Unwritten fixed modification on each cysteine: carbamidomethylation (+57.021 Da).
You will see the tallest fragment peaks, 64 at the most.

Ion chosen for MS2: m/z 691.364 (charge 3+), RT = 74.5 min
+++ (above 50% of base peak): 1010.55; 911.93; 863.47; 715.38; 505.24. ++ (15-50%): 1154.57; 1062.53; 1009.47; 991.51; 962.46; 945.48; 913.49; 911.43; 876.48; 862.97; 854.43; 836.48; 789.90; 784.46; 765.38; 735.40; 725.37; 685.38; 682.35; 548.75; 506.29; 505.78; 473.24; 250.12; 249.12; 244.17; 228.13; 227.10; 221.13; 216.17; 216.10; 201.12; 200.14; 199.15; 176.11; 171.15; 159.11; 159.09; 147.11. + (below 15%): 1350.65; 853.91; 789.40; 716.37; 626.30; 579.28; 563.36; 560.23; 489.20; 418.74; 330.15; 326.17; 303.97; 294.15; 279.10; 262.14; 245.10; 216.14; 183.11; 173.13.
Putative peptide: ISM[Oxidation]PGFKGEVPEVDVNLPK - 0.90
Elemental formula: C93H150N22O29S
Explained intensity: 30%
Backbone bonds with an ion: 8 of 18
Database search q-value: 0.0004
Order taken from the database: I1-S2, P4-V10, D14-L17
What each peak is: y16++ isotope 863.47; y9+ 1010.55; y16++ 862.97; y9++ 505.78; y1+ 147.11; b9-H2O++ 473.24; y2+ 244.17; y7+ 784.46; y6+ 685.38; b10+ 1062.53; y8+ 913.49; b2+ 201.12; b3-H2O+ 330.15; int(EVP) 326.17; b2-H2O+ 183.11; a2+ 173.13

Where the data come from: Origin (species): Bos taurus. Recorded for this sample: material: testes parenchyma. Digested with trypsin. Spectra from Q Exactive, fragmentation method HCD.